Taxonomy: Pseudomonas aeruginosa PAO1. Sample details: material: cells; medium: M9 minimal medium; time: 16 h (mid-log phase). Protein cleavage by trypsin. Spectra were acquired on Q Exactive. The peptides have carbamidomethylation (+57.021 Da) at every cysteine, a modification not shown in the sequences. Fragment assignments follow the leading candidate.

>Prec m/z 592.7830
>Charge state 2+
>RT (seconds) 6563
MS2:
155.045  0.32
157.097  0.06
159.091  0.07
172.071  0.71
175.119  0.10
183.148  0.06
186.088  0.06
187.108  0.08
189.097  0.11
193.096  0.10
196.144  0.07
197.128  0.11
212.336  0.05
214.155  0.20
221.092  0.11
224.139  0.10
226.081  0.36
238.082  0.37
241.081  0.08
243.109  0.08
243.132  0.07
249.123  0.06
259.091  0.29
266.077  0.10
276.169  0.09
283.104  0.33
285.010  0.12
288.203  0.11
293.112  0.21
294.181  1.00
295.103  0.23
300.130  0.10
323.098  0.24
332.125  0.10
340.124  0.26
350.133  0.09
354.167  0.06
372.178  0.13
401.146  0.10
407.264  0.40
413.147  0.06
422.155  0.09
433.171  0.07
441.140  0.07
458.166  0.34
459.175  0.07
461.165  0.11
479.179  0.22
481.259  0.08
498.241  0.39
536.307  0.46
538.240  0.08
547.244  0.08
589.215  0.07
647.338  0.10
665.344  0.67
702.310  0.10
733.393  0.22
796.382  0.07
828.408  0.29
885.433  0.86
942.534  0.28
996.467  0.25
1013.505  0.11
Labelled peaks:
y2: 294.181
y3: 407.264
y4: 536.307
y5: 665.344
y6: 828.408
y7: 885.433
b2: 172.071
b3: 300.130
y2-18: 276.169
y5-18: 647.338
y8-17: 996.467
y8-18^2+: 498.241
b2-17: 155.045
b3-17: 283.104
b4-17: 340.124
internal QG: 186.088
internal GY-28: 193.096
internal GY: 221.092
internal EE-18: 241.081
internal NQ: 243.109
internal EL: 243.132
internal EE: 259.091
internal YE: 293.112
internal GYE-18: 332.125
internal GYE: 350.133
internal EEL-18: 354.167
internal EEL: 372.178
internal YEE: 422.155
internal GYEE: 479.179
Possible sequences:
  GNQGYEELFK (prob. 0.99)
Modifications: none
Calculated mass: 1183.5510 Da
Bond coverage: 7 of 9
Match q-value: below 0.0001
Protein match: Efflux pump membrane transporter (mexF, Q9I0Y8)
Residues: 697-706
Protein's organism: Pseudomonas aeruginosa
Measured neutral mass: 1183.551 Da
Order taken from the database: G1-N2, F9-K10